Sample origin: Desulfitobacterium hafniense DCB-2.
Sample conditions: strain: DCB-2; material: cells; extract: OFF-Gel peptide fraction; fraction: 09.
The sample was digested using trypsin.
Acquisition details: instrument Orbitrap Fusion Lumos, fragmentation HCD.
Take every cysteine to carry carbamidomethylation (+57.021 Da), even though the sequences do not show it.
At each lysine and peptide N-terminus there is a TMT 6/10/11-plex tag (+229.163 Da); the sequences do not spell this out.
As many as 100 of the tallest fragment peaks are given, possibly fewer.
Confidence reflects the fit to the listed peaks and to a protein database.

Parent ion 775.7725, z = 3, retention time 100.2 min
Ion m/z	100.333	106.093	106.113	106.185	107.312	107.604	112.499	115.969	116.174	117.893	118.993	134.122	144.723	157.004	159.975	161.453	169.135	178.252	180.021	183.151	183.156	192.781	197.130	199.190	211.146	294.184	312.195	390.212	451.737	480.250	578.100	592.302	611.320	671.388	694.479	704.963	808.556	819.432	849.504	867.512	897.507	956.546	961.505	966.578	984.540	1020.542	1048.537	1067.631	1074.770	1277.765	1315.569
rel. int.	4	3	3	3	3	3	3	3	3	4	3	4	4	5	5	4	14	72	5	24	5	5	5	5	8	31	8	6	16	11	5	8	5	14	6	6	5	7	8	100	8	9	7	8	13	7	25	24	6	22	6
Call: GM[+31.9898]AALNTGAPITVPVGPATLGR, 0.40; alternatively something else, 0.60
Measured neutral mass: 2324.296 Da
Annotation: 671.388 = y7, 867.512 = y9, 966.578 = y10, 1067.631 = y11, 1277.765 = y13, 592.302 = b4, 819.432 = b6, 1048.537 = b9, 849.504 = y9-H2O, 1020.542 = a9, 294.184 = internal PIT-H2O, 312.195 = internal PIT